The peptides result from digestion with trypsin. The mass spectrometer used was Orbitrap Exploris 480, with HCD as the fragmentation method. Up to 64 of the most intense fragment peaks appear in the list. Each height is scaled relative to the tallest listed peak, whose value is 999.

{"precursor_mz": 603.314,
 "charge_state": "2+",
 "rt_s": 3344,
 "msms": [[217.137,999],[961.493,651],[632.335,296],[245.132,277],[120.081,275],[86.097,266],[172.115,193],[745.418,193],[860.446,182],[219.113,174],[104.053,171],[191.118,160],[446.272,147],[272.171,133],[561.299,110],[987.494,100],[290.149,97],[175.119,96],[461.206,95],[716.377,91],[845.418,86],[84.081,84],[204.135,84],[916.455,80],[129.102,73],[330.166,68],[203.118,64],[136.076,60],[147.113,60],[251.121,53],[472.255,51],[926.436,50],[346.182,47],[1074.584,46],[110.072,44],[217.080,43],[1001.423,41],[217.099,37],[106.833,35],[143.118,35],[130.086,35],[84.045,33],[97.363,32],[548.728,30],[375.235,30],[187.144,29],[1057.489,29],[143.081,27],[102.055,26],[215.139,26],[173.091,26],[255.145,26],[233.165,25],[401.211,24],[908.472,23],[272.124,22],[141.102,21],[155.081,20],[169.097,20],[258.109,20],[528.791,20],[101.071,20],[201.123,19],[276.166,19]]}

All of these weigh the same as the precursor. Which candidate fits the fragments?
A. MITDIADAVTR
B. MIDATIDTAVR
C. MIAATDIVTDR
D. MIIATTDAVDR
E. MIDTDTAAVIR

A
For the b and y ions, the match counts are 13 for A, 6 for B, 6 for C, 5 for D and 6 for E.

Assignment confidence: 0.99
Marked peaks: 175.119 (y1+); 276.166 (y2+); 375.235 (y3+); 446.272 (y4+); 561.299 (y5+); 632.335 (y6+); 745.418 (y7+); 860.446 (y8+); 961.493 (y9+); 1074.584 (y10+); 245.132 (b2+); 346.182 (b3+); 461.206 (b4+); 528.791 (y10-H2O++); 217.137 (a2+); 187.144 (internal IT-CO); 201.123 (internal VT); 215.139 (internal IT); 217.080 (internal TD); 258.109 (internal ADA); 330.166 (internal ITD); 86.097 (immonium L/I); 104.053 (immonium M)
Likely co-fragmented peptide: AFAAELMAEPR, charge 2, m/z 603.30; its peaks: 219.113 (b2+); 272.171 (y2+); 290.149 (b3+); 401.211 (y3+); 472.255 (y4+); 716.377 (y6+); 845.418 (y7+); 916.455 (y8+); 987.494 (y9+)